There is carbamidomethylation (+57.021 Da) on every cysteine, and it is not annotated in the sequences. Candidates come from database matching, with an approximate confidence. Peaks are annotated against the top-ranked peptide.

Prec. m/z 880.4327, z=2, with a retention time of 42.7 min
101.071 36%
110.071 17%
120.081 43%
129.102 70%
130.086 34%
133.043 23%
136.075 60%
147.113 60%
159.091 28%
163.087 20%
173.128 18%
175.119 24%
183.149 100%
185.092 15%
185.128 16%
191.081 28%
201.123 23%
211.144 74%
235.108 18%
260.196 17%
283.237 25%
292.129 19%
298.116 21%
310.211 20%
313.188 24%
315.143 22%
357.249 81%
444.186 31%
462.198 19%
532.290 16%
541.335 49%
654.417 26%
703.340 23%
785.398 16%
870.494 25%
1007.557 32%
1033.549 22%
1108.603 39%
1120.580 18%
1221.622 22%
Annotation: 110.071 (imm(H)) | 120.081 (imm(F)) | 129.102 (y1-H2O) | 130.086 (y1-NH3) | 133.043 (imm(C(cam))) | 147.113 (y1) | 163.087 (a1) | 191.081 (b1) | 260.196 (y2) | 292.129 (b2) | 357.249 (y3) | 462.198 (internal TCTV) | 541.335 (y5) | 654.417 (y6) | 785.398 (y14^2+) | 870.494 (y8) | 1007.557 (y9) | 1108.603 (y10)
Peptide call: (carb)-FTCTVTHTDLPSPLK [0.90]
Formula: C77H122N20O25S; Monoisotopic mass: 1758.8611 Da; Precursor mass error: -5.8 ppm; Intensity explained: 48%; Bonds covered: 10 of 14; Measured neutral mass: 1758.851 Da

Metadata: The study's record names Mycobacterium tuberculosis and Homo sapiens. Sample details: material: blood plasma; extract: FASP tryptic digest. Cleaved with trypsin. Instrument: Q Exactive, HCD.